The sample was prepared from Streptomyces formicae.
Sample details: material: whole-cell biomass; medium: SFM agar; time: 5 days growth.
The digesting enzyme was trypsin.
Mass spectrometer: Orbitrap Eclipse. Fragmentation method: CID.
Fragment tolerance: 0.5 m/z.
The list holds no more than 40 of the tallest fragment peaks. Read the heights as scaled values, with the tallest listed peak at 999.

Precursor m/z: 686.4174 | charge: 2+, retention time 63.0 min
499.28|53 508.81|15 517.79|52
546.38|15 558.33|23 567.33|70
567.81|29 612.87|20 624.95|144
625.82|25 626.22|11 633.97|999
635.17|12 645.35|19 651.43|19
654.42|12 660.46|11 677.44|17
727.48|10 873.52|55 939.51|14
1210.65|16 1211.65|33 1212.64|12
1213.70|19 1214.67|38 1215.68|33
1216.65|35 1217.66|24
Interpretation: (tmtpro)-GALVVEPAVGR (0.90)
Precursor error: -0.3 ppm | Explained intensity: 7% | Bond coverage: 2 of 10 | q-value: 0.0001 | Source protein: Coenzyme A biosynthesis bifunctional protein CoaBC (coaBC, A0A291Q443) | Location: 142-152 | Measured neutral mass: 1370.820 Da
Ions assigned:
499.28|53 [y5+] 508.81|15 [none] 517.79|52 [none]
546.38|15 [b3+] 558.33|23 [none] 567.33|70 [none]
567.81|29 [none] 612.87|20 [none] 624.95|144 [none]
625.82|25 [none] 626.22|11 [none] 633.97|999 [none]
635.17|12 [none] 645.35|19 [none] 651.43|19 [none]
654.42|12 [none] 660.46|11 [none] 677.44|17 [none]
727.48|10 [none] 873.52|55 [b6+] 939.51|14 [none]
1210.65|16 [none] 1211.65|33 [none] 1212.64|12 [none]
1213.70|19 [none] 1214.67|38 [none] 1215.68|33 [none]
1216.65|35 [none] 1217.66|24 [none]